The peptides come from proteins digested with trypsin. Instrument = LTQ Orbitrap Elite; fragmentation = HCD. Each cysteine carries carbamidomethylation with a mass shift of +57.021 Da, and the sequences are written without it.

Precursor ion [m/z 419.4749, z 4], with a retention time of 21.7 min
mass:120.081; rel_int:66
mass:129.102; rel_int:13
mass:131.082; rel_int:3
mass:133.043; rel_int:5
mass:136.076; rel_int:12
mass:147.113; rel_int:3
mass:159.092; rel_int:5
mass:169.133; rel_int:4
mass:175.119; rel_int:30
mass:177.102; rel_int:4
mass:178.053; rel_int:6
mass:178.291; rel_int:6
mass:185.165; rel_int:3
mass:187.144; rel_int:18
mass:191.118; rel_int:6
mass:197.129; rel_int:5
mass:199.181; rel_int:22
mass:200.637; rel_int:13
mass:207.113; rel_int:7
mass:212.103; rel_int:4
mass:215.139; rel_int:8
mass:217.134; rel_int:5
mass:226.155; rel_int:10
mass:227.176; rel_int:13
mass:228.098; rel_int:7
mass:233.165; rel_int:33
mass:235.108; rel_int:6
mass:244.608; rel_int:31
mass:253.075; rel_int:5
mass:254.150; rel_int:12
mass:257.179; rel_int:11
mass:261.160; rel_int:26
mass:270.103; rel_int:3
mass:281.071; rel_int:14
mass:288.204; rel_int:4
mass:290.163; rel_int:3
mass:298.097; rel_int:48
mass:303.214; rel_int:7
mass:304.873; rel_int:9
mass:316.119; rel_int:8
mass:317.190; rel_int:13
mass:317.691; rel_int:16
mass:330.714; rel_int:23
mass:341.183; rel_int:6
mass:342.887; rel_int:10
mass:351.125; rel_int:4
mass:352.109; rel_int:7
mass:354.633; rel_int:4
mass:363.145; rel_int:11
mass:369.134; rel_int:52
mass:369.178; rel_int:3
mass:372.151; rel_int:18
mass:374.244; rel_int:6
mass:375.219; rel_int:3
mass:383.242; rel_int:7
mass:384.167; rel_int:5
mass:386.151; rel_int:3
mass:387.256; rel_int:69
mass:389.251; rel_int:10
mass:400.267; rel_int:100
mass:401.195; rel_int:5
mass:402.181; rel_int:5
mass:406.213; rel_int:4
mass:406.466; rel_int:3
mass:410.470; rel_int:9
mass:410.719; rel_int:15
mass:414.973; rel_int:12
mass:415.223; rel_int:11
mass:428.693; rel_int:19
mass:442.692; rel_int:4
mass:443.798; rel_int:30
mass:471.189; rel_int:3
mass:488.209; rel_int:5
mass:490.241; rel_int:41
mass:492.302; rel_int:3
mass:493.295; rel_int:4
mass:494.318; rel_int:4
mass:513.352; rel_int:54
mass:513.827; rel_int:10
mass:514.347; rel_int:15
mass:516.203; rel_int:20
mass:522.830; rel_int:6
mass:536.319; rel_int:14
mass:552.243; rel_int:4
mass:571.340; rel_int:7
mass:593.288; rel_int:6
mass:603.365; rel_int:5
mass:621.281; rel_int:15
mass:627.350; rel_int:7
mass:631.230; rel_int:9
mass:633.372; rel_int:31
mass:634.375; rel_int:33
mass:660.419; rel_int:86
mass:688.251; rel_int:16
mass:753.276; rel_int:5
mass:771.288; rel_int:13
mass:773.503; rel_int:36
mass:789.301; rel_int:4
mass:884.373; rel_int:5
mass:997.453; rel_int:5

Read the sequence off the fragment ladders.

For precursor m/z 419.4749 and charge 4+: neutral mass 1673.870 Da.

The y series goes from the C-terminus, and its starting value is water plus a proton (19.018):
y1 175.119: +156.101 = R
y2 303.214: +128.095 = K
y3 400.267: +97.053 = P
y4 513.352: +113.085 = L/I
y5 660.419: +147.067 = F
y6 773.503: +113.084 = L/I
From the last y ion to the whole peptide (MH+): 901.37 = a gap that this step does not resolve

b ions: N-terminus first, starting mass one proton (1.007):
b2 298.097: +297.090 = a gap consistent with C(+57.02) + H
b3 369.134: +71.037 = A
b4 516.203: +147.069 = F
b5 631.230: +115.027 = D
b6 688.251: +57.021 = G
b7 789.301: +101.050 = T

b 789.301 plus y 773.503 differs from the neutral mass plus two protons by 113.08 = L/I

So far the sequence reads <297.090>AFDGTLLFLPKR, with masses in place of the unread parts. I and L are not distinguished.

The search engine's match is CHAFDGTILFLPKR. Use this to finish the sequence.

Gap 297.090 -> C[Carbamidomethyl]H (297.090)
Whole peptide: calculated 1673.871 Da, measured 1673.870.

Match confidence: 99%
Assignments:
m/z 400.267: y3+
m/z 660.419: y5+
m/z 387.256: y6++
m/z 120.081: immonium F
m/z 513.352: y4+
m/z 369.134: b3+
m/z 298.097: b2+
m/z 773.503: y6+
m/z 233.165: int. LF-CO
m/z 175.119: y1+
m/z 443.798: y7++
m/z 261.160: int. LF
m/z 330.714: y5++
m/z 199.181: int. IL-CO
m/z 516.203: b4+
m/z 187.144: int. TI-CO
m/z 688.251: b6+
m/z 227.176: int. IL
m/z 771.288: b7-H2O+
m/z 200.637: y3++
m/z 414.973: p-H2O++++
m/z 257.179: y4++
m/z 415.223: p-NH3++++
m/z 226.155: int. PK
m/z 513.827: y9-H2O++
m/z 631.230: b5+
m/z 215.139: int. TI
m/z 316.119: b5++
m/z 571.340: y10-H2O++
m/z 303.214: y2+
m/z 383.242: y3-NH3+
m/z 522.830: y9++
m/z 374.244: int. ILF
m/z 997.453: b9-H2O+
m/z 884.373: b8-H2O+
m/z 488.209: a4+
m/z 197.129: int. TI-H2O
m/z 133.043: a1+
m/z 789.301: b7+
m/z 442.692: b8-H2O++
m/z 494.318: y8++
m/z 351.125: b3-H2O+
m/z 386.151: b7-H2O++
m/z 270.103: a2+
Looks chimeric with: RFDAMPFTLR (3+), giving y2+ 288.204, y3+ 389.251, b4+ 490.241, y4+ 536.319, b5+ 621.281, y5+ 633.372